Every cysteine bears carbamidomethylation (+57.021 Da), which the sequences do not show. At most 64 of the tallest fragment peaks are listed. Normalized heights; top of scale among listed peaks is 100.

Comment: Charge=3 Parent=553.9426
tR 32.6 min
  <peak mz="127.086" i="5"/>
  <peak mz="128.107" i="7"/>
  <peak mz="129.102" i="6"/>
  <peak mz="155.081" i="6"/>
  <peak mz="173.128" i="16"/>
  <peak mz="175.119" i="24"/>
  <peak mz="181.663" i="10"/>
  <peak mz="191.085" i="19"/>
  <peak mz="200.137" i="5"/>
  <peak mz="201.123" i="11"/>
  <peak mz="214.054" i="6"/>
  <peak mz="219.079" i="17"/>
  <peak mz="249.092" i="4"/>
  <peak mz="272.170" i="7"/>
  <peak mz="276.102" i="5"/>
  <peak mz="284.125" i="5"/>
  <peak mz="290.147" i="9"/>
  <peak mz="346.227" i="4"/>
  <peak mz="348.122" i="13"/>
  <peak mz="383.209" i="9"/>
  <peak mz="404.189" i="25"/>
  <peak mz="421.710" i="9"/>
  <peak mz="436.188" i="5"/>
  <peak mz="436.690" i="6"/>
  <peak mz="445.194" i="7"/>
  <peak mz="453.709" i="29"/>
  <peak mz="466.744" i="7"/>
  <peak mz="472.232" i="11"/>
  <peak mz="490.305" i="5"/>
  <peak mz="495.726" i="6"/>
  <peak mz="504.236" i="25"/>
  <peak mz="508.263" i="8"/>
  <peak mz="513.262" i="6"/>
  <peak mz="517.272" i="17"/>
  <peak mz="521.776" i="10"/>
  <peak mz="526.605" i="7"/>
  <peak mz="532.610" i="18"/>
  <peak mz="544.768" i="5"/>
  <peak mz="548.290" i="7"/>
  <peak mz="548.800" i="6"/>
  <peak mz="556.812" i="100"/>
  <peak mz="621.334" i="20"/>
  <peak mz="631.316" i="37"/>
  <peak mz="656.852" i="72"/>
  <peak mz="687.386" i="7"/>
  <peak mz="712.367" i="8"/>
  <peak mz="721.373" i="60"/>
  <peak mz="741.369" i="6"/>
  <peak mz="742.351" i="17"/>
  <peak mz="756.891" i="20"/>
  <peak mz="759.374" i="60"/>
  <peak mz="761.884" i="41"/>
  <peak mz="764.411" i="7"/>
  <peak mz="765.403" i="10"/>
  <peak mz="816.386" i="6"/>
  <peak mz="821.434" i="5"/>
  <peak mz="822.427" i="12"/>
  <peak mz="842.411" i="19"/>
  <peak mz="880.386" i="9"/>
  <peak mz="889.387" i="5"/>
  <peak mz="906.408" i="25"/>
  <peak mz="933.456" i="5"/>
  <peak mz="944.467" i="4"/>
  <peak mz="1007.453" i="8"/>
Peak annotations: 175.119 -> y1+ +R; 556.812 -> y11++; 621.334 -> y12++ +E; 656.852 -> y13++ +A; 721.373 -> y14++ +E; 756.891 -> y15++ +A; 219.079 -> b2+ +M[+15.9949]A; 348.122 -> b3+ +E; 712.367 -> y14-H2O++; 155.081 -> b2-CH4SO+; 284.125 -> b3-CH4SO+; 191.085 -> a2+; 532.610 -> p-CH4SO+++
Best match: M[+15.9949]AEAEPATRPTGASVR
Estimated confidence: 90%
Calculated mass: 1658.8046 Da; Mass error: +0.8 ppm; Cleavages seen: 6 of 15; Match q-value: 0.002; Source protein: Uncharacterized protein Rv2197c (Rv2197c, P9WLI9); Protein's organism: Mycobacterium tuberculosis; Neutral mass: 1658.806 Da; Residues the ladder does not order: P6-V15
Probably mixed in: VTM[+15.9949]QNLNDR/2 at m/z 553.77, with 201.123 -> b2+; 290.147 -> y2+; 404.189 -> y3+; 517.272 -> y4+; 631.316 -> y5+; 759.374 -> y6+; 906.408 -> y7+; 1007.453 -> y8+

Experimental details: The sample was obtained from Mycobacterium tuberculosis H37Rv. Enzyme: trypsin. The instrument in this experiment was Orbitrap Eclipse.